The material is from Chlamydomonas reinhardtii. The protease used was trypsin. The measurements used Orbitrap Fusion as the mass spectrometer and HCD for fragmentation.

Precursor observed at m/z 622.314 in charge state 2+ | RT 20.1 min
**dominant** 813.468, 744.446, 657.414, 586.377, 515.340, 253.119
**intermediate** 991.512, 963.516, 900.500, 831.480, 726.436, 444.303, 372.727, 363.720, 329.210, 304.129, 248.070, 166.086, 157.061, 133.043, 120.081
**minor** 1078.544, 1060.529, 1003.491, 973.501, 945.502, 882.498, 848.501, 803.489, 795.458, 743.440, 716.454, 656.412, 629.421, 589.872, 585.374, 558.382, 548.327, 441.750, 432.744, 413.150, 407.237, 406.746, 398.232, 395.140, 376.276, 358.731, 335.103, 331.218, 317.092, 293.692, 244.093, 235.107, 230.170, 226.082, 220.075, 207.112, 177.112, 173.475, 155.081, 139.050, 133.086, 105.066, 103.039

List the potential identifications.
[TMT6plex]-TLAAASSC[Carbamidomethyl]SF
Conf.: 0.99

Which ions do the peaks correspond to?
657.414 b5, 586.377 b4, 744.446 b6, 515.340 b3, 813.468 b7-H2O, 253.119 y2, 831.480 b7, 166.086 y1, 726.436 b6-H2O, 133.043 immonium C(cam), 963.516 a8, 120.081 immonium F, 248.070 int(SC[Carbamidomethyl]), 444.303 b2, 991.512 b8, 235.107 y2-H2O, 973.501 b8-H2O, 803.489 a7, 230.170 cleaved tag, 220.075 int(SC[Carbamidomethyl]-CO), 331.218 b1, 413.150 y3, 716.454 a6, 629.421 a5, 1078.544 b9, 1060.529 b9-H2O, 558.382 a4, 395.140 y3-H2O, 335.103 int(SSC[Carbamidomethyl]), 317.092 int(SSC[Carbamidomethyl]-H2O)

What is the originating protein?
Uncharacterized protein (CHLRE_18g750047v5, A0A2K3CNK7), residues 3165 to 3174; it is shared, with other genes numbering 1.

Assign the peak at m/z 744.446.
The peak at m/z 744.446 comes from b6, that is, the first 6 residues (TLAAAS), charge 1+.

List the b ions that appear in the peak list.
b1, b2, b3, b4, b5, b6, b7, b8 and b9.

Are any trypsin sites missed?
No site was missed.